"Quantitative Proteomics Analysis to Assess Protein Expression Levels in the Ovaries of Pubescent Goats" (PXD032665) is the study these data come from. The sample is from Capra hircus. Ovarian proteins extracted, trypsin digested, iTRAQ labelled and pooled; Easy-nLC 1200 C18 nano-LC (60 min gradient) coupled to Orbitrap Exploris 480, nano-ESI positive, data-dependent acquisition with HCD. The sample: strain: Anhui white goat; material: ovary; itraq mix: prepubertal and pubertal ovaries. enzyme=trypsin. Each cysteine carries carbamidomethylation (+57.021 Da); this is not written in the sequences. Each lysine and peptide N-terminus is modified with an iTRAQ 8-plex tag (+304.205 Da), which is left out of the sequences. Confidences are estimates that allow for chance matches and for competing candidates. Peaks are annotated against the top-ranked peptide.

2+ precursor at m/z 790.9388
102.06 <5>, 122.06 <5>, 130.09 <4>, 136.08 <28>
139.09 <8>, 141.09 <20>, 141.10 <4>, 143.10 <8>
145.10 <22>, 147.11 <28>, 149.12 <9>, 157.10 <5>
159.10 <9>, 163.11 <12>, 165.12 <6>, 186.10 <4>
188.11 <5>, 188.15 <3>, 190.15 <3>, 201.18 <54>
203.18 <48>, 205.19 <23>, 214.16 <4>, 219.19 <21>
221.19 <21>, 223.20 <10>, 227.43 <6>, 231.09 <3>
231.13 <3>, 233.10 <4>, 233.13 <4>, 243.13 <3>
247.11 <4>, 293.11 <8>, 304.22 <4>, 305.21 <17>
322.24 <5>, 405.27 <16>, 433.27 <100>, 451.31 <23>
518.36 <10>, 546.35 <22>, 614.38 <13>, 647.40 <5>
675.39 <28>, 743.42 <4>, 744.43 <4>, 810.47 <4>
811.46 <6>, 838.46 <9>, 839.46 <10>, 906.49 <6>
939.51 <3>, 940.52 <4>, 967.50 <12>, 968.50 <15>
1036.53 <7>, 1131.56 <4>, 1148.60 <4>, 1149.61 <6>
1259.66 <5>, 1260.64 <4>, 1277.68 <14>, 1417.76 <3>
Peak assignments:
Imm-E: 102.06
Imm-Y: 136.08
a1: 405.27
b1: 433.27
y1: 451.31
a2: 518.36
b2: 546.35
y2: 614.38
a3: 647.40
b3: 675.39
y3: 743.42
b4: 838.46
b4 isotope: 839.46
y4: 906.49
a5: 939.51
b5: 967.50
b5 isotope: 968.50
y6: 1148.60
Candidates:
- QIEYEYK (prob. 99%)
Modified residues: only the fixed ones
Calculated mass: 1579.8707 Da
Error: -4.9 ppm
Backbone bonds with an ion: 6 of 6
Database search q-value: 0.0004
Order not fixed by the main ion series: none